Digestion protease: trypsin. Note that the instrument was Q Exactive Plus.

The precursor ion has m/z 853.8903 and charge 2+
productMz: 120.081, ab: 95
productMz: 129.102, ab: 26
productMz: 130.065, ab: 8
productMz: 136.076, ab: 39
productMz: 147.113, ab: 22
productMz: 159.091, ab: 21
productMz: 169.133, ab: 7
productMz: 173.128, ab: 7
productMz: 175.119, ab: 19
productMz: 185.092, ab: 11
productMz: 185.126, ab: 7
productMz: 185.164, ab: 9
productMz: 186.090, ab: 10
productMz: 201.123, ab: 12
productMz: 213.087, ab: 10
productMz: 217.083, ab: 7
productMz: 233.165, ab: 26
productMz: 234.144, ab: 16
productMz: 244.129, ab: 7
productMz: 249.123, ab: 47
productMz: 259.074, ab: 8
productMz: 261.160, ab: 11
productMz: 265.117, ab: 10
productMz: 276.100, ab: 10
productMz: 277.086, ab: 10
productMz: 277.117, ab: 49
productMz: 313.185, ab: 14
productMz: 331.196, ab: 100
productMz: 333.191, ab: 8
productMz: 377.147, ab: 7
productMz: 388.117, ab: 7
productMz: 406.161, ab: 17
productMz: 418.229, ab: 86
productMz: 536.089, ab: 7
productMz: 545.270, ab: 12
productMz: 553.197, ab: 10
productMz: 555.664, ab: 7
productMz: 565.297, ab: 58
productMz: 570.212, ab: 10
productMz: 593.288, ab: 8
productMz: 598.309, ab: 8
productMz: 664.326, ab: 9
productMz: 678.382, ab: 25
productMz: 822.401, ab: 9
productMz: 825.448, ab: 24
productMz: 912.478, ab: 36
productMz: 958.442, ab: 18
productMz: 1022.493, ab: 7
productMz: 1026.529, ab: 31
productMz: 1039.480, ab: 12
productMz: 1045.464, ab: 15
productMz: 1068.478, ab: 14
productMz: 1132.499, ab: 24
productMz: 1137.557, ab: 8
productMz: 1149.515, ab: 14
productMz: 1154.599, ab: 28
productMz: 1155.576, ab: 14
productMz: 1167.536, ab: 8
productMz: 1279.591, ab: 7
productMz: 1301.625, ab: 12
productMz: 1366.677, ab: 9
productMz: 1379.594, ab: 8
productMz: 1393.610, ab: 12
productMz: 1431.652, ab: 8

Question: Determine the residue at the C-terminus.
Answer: That is lysine (K).

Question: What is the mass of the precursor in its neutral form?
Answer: Result 1705.766 Da; calc: (m/z − 1.00728) × 2.

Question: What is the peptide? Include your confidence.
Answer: FEEM(+15.99)QNSFIFSPSK
How sure: 99%
Not ruled out: none found

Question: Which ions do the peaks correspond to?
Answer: [(147.113, "y1"), (234.144, "y2"), (331.196, "y3"), (418.229, "y4"), (565.297, "y5"), (678.382, "y6"), (825.448, "y7"), (912.478, "y8"), (1026.529, "y9"), (1154.599, "y10"), (1301.625, "y11"), (277.117, "b2"), (406.161, "b3"), (553.197, "b4"), (129.102, "y1-H2O"), (313.185, "y3-H2O"), (1137.557, "y10-NH3"), (249.123, "a2"), (185.092, "int SP"), (233.165, "int FI-CO"), (259.074, "int EM(+15.99)-H2O"), (261.160, "int FI"), (276.100, "int M(+15.99)Q"), (277.086, "int EM(+15.99)"), (120.081, "Imm-F")]

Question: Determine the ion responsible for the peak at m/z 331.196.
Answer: The ion observed at m/z 331.196 is y3. It represents the last 3 residues (PSK), charge 1+.

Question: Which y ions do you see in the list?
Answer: y1, y2, y3, y4, y5, y6, y7, y8, y9, y10 and y11.

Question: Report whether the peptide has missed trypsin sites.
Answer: None present.